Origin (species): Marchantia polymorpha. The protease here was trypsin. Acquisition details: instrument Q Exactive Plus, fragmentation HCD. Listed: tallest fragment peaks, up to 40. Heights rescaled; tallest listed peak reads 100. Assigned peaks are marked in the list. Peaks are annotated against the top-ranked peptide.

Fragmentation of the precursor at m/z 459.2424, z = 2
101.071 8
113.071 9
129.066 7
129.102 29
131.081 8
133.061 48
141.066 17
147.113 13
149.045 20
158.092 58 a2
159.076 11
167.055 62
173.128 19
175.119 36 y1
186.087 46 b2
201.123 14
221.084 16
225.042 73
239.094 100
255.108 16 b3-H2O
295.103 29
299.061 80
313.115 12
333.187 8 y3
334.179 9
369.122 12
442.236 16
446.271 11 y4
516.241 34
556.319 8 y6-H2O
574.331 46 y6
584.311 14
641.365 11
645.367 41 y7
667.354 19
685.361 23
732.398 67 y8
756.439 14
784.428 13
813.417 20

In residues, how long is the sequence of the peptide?
10 residues.

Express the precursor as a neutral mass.
(m/z − 1.00728) × 2 = 916.470 Da.

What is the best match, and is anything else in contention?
{"NASAGALASR": 0.99}

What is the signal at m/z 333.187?
Peak at m/z 333.187, assigned y3: the last 3 residues (ASR), charge 1+.

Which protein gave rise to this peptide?
Glutamine synthetase (AXG93_2899s1310, A0A176VCM0), residues 48 to 57; the same sequence is also encoded elsewhere (other genes: 1).